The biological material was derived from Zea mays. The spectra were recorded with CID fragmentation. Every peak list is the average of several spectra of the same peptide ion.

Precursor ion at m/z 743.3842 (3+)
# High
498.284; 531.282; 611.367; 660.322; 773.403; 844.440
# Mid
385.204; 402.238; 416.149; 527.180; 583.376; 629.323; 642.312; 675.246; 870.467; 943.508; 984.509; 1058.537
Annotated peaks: 402.238 (y(3)), 531.282 (y(4)), 660.322 (y(5)), 773.403 (y(6)), 844.440 (y(7)), 943.508 (y(8)), 1058.537 (y(9)), 385.204 (b(4)), 498.284 (b(5)), 611.367 (b(6)), 870.467 (b(8)), 984.509 (b(9)), 642.312 (y(5)-H2O), 583.376 (a(6)), 416.149 (internal NWD)
Potential peptides:
  LAAEILMQNWDVALEELNR (confidence 0.99)
Backbone bonds with an ion: 12 of 18; Order taken from the database: L1-E4, M7-Q8, L17-R19